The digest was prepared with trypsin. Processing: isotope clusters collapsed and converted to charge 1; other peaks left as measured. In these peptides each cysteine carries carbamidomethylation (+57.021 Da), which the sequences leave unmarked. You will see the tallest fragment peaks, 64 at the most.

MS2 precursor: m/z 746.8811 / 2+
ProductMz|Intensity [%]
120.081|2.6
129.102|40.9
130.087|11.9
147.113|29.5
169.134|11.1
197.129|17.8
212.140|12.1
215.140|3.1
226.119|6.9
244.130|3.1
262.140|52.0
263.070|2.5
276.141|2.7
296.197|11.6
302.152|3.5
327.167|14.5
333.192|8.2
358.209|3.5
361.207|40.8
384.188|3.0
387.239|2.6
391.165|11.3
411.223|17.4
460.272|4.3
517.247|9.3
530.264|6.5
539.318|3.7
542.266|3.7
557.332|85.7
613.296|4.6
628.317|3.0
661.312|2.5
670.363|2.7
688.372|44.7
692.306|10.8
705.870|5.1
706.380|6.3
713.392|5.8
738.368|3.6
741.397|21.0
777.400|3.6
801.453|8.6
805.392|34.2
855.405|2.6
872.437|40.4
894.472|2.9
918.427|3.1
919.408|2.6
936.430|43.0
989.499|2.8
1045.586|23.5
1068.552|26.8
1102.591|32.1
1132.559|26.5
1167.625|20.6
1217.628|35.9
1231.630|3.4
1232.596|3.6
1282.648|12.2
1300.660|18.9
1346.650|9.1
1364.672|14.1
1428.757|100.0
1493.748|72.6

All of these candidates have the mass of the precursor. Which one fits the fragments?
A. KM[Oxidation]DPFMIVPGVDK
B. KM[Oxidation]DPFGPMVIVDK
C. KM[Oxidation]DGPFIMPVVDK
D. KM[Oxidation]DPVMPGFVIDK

KM[Oxidation]DGPFIMPVVDK, candidate C. Count of matched b and y ions: 11 for A, 13 for B, 20 for C and 9 for D.

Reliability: confident
Assigned peaks: imm(F) = 120.081, y1-H2O = 129.102, y1-NH3 = 130.087, y1 = 147.113, int PV-CO = 169.134, int PV = 197.129, b2-CH4SO = 212.140, y2-H2O = 244.130, y2 = 262.140, int M[Oxidation]D = 263.070, b2 = 276.141, int PVV = 296.197, int GPF = 302.152, b3-CH4SO = 327.167, y3 = 361.207, b4-CH4SO = 384.188, b3 = 391.165, int PVVD = 411.223, y4 = 460.272, b9++ = 517.247, y5-H2O = 539.318, y5 = 557.332, y6-H2O = 670.363, y6 = 688.372, b6 = 692.306, precursor-NH3++ = 738.368, b7-CH4SO = 741.397, a7 = 777.400, y7 = 801.453, b7 = 805.392, b8-CH4SO = 872.437, b8-H2O = 918.427, b8-NH3 = 919.408, b8 = 936.430, y9 = 1045.586, b10-CH4SO = 1068.552, y10 = 1102.591, b10 = 1132.559, b11-CH4SO = 1167.625, y11 = 1217.628, b11 = 1231.630, b12-CH4SO = 1282.648, y12-CH4SO = 1300.660, b12 = 1346.650, y12 = 1364.672